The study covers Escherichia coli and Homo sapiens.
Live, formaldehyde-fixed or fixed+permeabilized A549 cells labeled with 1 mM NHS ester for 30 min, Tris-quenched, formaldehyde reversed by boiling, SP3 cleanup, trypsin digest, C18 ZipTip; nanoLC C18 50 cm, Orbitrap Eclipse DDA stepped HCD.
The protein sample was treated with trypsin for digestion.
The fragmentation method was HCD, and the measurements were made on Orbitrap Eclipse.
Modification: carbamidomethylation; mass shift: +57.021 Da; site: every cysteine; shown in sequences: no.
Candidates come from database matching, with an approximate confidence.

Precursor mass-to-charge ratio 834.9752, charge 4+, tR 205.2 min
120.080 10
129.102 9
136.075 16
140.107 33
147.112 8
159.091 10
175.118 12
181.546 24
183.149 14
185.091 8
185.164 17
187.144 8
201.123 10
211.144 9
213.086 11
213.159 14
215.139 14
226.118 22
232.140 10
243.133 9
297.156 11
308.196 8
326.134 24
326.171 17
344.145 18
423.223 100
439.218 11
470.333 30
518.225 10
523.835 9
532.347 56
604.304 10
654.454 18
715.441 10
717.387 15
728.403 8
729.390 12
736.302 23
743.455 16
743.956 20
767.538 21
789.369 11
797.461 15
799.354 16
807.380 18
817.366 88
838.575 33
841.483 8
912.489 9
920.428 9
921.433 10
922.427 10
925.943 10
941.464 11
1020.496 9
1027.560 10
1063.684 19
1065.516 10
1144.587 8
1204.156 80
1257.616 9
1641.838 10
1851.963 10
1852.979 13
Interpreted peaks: y1 147.112, y3++ 187.144, y4 470.333, y5 654.454, y6 767.538, y7 838.575, y9 1063.684, y9++ 532.347, y13++ 743.455, b2 213.159, b6 728.403, b7 841.483, b8 1027.560, b13 1641.838, b15 1851.963, y1-H2O 129.102, y9-NH3++ 523.835, a2 185.164, internal-PQA 297.156, internal-PLP 308.196, internal-DPL 326.171, internal-DPLP 423.223, immonium W 159.091, y13++ isotope 743.956, b15 isotope 1852.979
Proposed sequence: LVAEK(+56.03)MIWWANKDPLPPLDPQAIK(+56.03)PILK (35%) or another sequence or form (65%)